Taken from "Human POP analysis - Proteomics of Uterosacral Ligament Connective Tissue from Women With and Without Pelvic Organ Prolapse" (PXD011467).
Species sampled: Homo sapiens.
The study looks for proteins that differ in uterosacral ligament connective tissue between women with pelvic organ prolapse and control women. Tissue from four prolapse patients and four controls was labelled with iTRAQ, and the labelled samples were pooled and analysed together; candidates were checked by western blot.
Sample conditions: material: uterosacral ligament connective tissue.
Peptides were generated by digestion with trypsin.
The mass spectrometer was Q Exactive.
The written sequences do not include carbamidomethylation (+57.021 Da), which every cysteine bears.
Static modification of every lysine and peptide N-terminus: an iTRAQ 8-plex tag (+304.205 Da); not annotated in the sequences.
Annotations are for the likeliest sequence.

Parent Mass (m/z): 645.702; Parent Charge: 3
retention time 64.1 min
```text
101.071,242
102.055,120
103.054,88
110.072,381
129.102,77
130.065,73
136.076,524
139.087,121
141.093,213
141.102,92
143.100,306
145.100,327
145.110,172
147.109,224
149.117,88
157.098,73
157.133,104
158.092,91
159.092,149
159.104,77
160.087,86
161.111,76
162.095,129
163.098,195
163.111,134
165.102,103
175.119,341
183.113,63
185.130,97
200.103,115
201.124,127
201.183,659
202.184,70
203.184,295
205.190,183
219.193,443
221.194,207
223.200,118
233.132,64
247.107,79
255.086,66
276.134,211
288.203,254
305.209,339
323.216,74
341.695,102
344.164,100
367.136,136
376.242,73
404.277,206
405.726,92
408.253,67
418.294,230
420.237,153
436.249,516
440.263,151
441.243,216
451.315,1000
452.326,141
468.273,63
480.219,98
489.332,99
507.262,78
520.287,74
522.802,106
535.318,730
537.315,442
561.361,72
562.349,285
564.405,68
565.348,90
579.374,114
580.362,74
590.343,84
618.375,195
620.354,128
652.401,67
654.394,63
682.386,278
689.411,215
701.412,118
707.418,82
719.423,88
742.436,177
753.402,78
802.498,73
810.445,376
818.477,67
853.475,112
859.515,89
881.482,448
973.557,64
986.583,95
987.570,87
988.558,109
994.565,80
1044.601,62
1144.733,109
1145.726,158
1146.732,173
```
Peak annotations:
101.071 → immonium Q
136.076 → immonium Y
305.209 → whole tag
408.253 → a1
436.249 → b1
451.315 → y1
535.318 → b2
561.361 → y2-H2O
562.349 → y2-NH3
579.374 → y2
654.394 → a3
682.386 → b3
742.436 → y3
810.445 → b4
853.475 → y4-NH3
881.482 → b5
994.565 → b6
Leading candidate: MVFQALAQYQK
Confidence: 99%
Modified residues: only the fixed ones
Molecular formula: C75[13C]14H143N21[15N]2O22S
Explained intensity: 31%
Cleavages seen: 9 of 10
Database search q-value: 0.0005
Measured neutral mass: 1934.084 Da
Termini: one end was not made by the enzyme
Order not shown by the fragments: A7-Q8